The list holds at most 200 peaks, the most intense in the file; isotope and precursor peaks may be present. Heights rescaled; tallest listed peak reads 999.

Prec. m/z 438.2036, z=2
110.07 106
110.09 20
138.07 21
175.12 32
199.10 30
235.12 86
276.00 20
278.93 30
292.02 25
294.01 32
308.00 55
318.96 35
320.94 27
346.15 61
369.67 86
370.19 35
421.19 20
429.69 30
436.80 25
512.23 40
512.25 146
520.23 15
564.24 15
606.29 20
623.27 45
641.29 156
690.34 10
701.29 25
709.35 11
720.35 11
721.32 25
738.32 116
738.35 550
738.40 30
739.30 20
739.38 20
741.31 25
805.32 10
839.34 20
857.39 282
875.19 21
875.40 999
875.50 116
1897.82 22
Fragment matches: 175.12 = y1 | 512.25 = y4 | 641.29 = y5 | 738.35 = y6 | 369.67 = y6^2 | 235.12 = b2 | 701.29 = b6 | 623.27 = y5-H2O | 721.32 = y6-NH3 | 346.15 = b3-H2O | 429.69 = precursor-NH3^2 | 875.40 = precursor | 110.07 = imm H
Peptide: HPESSYR
Probability: 95%
Modified residues: none; Formula: C37H54N12O13; Bonds covered: 4 of 6; From protein: Chaperone protein DnaJ (dnaJ, O25890); Protein positions: 310-316; Protein's organism: Helicobacter pylori

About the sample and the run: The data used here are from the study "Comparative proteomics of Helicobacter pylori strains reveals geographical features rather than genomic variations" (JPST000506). Sample details: organism: Helicobacter pylori. Enzyme: trypsin.